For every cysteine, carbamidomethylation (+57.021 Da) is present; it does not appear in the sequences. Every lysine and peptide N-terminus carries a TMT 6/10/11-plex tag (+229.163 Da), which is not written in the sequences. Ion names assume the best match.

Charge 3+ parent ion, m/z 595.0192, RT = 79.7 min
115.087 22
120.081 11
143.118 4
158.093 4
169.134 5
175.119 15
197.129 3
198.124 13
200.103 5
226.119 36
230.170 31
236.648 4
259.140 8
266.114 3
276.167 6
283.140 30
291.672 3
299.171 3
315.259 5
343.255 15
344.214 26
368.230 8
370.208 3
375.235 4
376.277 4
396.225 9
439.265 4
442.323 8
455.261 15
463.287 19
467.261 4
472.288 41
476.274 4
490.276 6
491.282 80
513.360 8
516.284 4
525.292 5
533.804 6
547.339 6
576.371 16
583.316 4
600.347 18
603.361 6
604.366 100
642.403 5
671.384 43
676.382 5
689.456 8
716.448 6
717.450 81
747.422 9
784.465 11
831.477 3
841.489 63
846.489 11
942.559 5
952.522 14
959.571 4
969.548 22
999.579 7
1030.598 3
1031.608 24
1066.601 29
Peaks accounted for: 175.119 [y1], 276.167 [y2], 375.235 [y3], 472.288 [y4], 236.648 [y4^2], 600.347 [y5], 671.384 [y6], 784.465 [y7], 841.489 [y8], 969.548 [y9], 1066.601 [y10], 533.804 [y10^2], 344.214 [b1], 491.282 [b2], 604.366 [b3], 717.450 [b4], 942.559 [b6], 999.579 [b7], 158.093 [y1-NH3], 259.140 [y2-NH3], 455.261 [y4-NH3], 583.316 [y5-NH3], 291.672 [y5-H2O^2], 952.522 [y9-NH3], 476.274 [y9-H2O^2], 525.292 [y10-NH3^2], 463.287 [a2], 576.371 [a3], 689.456 [a4], 169.134 [int(PV-CO)], 197.129 [int(PV)], 198.124 [int(PQ-CO)], 200.103 [int(AQ)], 226.119 [int(PQ)], 283.140 [int(PQG)], 299.171 [int(QGL)], 370.208 [int(QGLA)], 396.225 [int(LPQG)], 467.261 [int(PQGLA)], 120.081 [imm. F], 230.170 [intact tag]
Proposed peptides:
1. NFLLPQGLAQPVTR (99%)
Mods: only the fixed ones
Formula: C79[13C]4H136N21[15N]O21
Precursor mass error: +0.2 ppm
Explained intensity: 82%
Bonds covered: 13 of 13
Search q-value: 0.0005
Protein: Large ribosomal subunit protein bL9 (rplI, Q31K30)
Residues: 32-45
Taxon: Synechococcus elongatus
Further peaks fit a co-eluting peptide: LVAEGNK, charge 2, m/z 594.87; its peaks: 376.277 [y1], 442.323 [b2], 513.360 [b3], 547.339 [y3], 642.403 [b4], 676.382 [y4], 747.422 [y5], 846.489 [y6]

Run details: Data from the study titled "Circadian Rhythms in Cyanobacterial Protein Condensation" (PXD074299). The sample was prepared from Synechococcus elongatus PCC 7942 = FACHB-805. Pellet and supernatant proteins chloroform-methanol extracted, trypsin digested, TMT labelled and fractionated; nano C18 Reprosil column, 180 min ACN gradient, Orbitrap Fusion Lumos DDA top20 HCD. Recorded for this sample: strain: PCC 7942; time: dusk; extract: insoluble pellet fraction. enzyme=trypsin. Precursors were fragmented using HCD; instrument: Orbitrap Fusion Lumos.